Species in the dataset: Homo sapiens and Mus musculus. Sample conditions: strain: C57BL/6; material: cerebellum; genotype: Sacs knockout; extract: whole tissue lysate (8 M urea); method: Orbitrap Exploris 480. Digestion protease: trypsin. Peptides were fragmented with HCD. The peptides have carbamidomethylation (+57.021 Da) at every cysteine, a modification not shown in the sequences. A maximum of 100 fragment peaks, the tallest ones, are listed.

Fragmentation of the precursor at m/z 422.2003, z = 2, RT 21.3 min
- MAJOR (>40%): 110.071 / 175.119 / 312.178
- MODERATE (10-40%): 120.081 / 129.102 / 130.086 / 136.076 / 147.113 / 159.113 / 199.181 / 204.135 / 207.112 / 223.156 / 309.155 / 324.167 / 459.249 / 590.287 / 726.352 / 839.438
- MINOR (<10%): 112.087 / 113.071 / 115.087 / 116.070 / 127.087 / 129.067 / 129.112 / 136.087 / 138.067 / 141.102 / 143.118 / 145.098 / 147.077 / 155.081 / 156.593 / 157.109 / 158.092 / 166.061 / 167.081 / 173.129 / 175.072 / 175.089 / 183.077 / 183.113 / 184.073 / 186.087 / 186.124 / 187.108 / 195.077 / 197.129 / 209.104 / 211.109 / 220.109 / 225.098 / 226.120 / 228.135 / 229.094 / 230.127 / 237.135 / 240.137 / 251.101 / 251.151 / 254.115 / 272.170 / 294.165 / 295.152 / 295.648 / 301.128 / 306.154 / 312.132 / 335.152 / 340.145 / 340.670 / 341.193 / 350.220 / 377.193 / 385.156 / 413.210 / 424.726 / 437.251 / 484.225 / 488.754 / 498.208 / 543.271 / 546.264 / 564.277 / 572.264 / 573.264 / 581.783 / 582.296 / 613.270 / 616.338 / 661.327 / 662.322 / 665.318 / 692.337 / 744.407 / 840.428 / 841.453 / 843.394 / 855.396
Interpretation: YHMAHGK, probability 0.65 or anything else, probability 0.35
Fragment matches:
ion	m/z
immonium H	110.071
immonium Y	136.076
y_1-H2O	129.102
y_1	147.113
y_3-NH3	324.167
y_1-NH3	130.086
y_2	204.135
y_3	341.193
precursor	843.394
y_5	543.271
b_2	301.128
y_2-NH3	187.108
y_2-H2O	186.124
b_6-H2O++	340.145
y_6++	340.670